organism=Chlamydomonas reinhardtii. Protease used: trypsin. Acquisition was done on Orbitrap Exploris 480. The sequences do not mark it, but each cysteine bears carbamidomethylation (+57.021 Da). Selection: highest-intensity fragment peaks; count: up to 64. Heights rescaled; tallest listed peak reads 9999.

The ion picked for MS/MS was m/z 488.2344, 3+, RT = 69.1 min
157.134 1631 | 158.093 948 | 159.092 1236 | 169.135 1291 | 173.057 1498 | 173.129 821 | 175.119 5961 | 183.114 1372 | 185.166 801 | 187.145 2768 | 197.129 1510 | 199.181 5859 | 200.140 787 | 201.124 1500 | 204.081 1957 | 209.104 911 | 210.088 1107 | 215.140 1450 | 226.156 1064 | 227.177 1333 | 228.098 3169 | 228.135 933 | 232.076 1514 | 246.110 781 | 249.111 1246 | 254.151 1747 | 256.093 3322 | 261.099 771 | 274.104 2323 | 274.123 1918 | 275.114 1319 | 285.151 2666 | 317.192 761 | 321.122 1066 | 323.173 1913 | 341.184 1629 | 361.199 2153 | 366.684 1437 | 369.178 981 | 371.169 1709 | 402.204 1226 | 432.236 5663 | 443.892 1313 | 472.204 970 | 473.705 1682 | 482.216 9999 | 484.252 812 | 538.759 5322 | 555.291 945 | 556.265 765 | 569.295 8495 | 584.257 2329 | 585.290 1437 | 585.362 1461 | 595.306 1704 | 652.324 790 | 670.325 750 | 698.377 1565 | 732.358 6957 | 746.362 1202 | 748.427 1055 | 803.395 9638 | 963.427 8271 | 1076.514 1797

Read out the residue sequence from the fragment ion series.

The precursor's neutral mass is 1461.681 Da, given m/z 488.2344 and charge 3+.

y series (read from the C-terminus; start 19.018, water plus a proton):
y1 175.119: +156.101 = R
y2 361.199: +186.080 = W
y3 432.236: +71.037 = A
y4 569.295: +137.059 = H
y5 732.358: +163.063 = Y
y6 803.395: +71.037 = A
y7 963.427: +160.032 = C(+57.02)
y8 1076.514: +113.087 = L/I
The whole peptide (MH+) lies 386.17 above the last y ion, matching a gap that this step does not resolve

We read the b series from the N-terminus, starting from a proton (1.007):
b2 173.057: +172.050 = a gap consistent with D + G
b3 274.104: +101.047 = T

b 274.104 plus y 1076.514 differs from the neutral mass plus two protons by 113.08 = L/I

Together the steps give [gap 172.050]TLLCAYHAWR, with each open stretch written as its mass. L stands for leucine or isoleucine, which have the same mass.

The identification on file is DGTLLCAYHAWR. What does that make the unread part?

Gap 172.050 -> DG (172.048)
Peptide mass: 1461.682 Da (calculated).

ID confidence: 99%
Marked peaks:
158.093	y1-17
159.092	imm. W
173.057	b2
175.119	y1
187.145	internal TL-28
197.129	internal TL-18
199.181	internal LL-28
204.081	internal CA-28
209.104	internal HA
215.140	internal TL
227.177	internal LL
232.076	internal CA
246.110	a3
256.093	b3-18
274.104	b3
274.123	internal LC
285.151	y4^2+
361.199	y2
366.684	y5^2+
369.178	b4-18
402.204	y6^2+
432.236	y3
473.705	y7-17^2+
482.216	y7^2+
538.759	y8^2+
569.295	y4
595.306	y9^2+
732.358	y5
803.395	y6
963.427	y7
1076.514	y8